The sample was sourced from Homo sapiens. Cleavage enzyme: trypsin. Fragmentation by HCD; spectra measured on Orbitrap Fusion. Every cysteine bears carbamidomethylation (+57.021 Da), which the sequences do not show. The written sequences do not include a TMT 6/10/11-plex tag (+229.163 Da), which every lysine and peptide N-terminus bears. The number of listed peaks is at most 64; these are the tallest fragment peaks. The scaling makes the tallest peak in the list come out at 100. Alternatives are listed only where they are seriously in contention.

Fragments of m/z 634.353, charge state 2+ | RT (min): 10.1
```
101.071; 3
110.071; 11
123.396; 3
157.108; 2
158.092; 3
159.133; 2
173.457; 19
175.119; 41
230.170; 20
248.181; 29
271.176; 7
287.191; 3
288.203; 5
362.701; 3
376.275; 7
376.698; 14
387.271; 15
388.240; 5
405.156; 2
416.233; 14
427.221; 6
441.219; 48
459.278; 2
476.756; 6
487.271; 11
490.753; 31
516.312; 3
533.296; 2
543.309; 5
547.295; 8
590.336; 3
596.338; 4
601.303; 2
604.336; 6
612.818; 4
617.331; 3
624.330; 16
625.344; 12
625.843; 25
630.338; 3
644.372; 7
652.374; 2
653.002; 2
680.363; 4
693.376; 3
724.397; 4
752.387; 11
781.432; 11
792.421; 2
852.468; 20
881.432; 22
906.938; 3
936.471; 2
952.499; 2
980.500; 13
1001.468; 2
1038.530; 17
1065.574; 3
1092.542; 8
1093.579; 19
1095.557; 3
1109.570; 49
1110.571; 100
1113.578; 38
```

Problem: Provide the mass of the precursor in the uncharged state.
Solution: 1266.691 Da, from (m/z − 1.00728) × 2.

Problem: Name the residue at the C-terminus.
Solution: R, arginine.

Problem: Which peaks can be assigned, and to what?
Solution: 175.119 y1 +R, 288.203 y2 +L, 387.271 y3 +V, 516.312 y4 +E, 644.372 y5 +Q, 781.432 y6 +H, 852.468 y7 +A, 287.191 b1 +G, 416.233 b2 +E, 487.271 b3 +A, 624.330 b4 +H, 752.387 b5 +Q, 376.698 b5++, 881.432 b6 +E, 441.219 b6++, 980.500 b7 +V, 490.753 b7++, 1093.579 b8 +L, 547.295 b8++, 157.108 y1-H2O, 158.092 y1-NH3, 271.176 y2-NH3, 388.240 a2, 459.278 a3, 596.338 a4, 724.397 a5, 952.499 a7, 625.344 precursor-H2O++, 625.843 precursor-NH3++, 101.071 Q immonium, 110.071 H immonium, 230.170 cleaved tag

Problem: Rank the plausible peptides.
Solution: GEAHQEVLR [99%]